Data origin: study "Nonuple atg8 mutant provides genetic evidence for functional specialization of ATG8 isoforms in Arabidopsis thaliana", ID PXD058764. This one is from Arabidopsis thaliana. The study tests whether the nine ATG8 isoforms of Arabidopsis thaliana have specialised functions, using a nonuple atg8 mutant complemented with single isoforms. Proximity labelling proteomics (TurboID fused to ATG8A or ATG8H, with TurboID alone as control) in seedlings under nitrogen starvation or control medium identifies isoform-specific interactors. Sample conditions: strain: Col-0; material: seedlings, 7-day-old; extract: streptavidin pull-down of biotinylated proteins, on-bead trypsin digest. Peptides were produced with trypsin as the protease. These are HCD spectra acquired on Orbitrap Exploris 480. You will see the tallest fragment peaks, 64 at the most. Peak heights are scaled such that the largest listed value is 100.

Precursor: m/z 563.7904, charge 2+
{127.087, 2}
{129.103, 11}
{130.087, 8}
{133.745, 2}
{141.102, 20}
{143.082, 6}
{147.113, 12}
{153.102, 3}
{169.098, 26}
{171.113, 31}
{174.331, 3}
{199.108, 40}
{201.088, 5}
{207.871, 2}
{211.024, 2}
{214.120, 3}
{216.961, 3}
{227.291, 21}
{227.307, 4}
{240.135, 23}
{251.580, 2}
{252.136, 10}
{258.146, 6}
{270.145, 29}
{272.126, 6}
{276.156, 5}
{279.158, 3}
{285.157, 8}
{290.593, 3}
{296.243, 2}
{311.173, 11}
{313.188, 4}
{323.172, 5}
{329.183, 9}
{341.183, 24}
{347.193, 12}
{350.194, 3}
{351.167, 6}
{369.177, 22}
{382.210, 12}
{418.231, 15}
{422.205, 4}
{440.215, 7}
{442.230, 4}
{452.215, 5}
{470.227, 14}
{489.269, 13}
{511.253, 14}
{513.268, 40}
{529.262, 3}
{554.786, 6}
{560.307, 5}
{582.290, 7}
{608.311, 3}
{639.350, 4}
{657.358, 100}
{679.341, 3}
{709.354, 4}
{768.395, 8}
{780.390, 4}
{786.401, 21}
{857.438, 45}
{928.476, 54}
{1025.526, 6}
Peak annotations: 657.358 [y7], 928.476 [y10], 857.438 [y9], 513.268 [y11++], 199.108 [b2], 171.113 [a2], 270.145 [b3], 169.098 [int(PA)], 341.183 [b4], 240.135 [int(PAA)], 369.177 [int(PAAE)], 786.401 [y8], 141.102 [int(PA-CO)], 418.231 [y4], 511.253 [int(PAAAAE)], 470.227 [b5], 489.269 [y5], 147.113 [y1], 382.210 [int(PAAAA)], 347.193 [y3], 129.103 [y1-H2O], 311.173 [int(PAAA)], 252.136 [b3-H2O], 329.183 [y7++], 768.395 [y8-H2O], 285.157 [int(AAAA)], 130.087 [y1-NH3], 272.126 [int(AAE)], 143.082 [int(AA)], 258.146 [y2-H2O], 554.786 [p-H2O++], 1025.526 [y11], 560.307 [y6], 276.156 [y2], 201.088 [int(AE)], 452.215 [b5-H2O], 323.172 [b4-H2O], 313.188 [a4], 780.390 [b9], 709.354 [b8], 639.350 [y7-H2O], 442.230 [a5], 214.120 [int(AAA)]
Top candidate: TPAAEPAAAAEK, probability 99%
Formula: C48H79N13O18; Theoretical neutral mass: 1125.5666 Da; Precursor mass error: -0.3 ppm; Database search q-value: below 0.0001